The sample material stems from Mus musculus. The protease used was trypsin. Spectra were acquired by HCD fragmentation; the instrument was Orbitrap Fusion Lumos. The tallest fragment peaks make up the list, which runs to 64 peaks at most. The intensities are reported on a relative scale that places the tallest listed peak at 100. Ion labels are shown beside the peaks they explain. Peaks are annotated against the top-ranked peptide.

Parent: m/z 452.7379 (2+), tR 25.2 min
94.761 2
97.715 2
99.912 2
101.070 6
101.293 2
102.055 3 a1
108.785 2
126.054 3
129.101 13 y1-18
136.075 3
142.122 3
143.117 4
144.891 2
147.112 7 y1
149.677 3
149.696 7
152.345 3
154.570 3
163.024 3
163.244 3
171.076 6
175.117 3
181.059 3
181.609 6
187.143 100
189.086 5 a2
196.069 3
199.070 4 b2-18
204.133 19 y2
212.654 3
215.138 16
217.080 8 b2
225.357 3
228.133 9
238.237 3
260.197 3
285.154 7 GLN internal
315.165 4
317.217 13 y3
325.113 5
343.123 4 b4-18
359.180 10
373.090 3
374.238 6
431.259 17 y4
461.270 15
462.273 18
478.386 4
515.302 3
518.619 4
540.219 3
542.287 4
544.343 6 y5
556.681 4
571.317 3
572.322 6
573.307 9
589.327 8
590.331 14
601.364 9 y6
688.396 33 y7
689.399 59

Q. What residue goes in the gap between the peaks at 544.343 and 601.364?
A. The two peaks differ by 57.021; this matches glycine (G), residue mass 57.021.

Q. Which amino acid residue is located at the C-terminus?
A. Residue: lysine (K).

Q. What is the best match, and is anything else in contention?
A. ESSGLNLGK (almost certain)

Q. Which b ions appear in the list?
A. b2.

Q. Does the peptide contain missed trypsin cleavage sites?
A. No, none.

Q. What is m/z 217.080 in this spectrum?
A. The peak at m/z 217.080 is assigned to b2, which represents the first 2 residues (ES), charge 1+.

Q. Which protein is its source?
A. Myozenin-1 (Myoz1, Q9JK37), residues 28 to 36.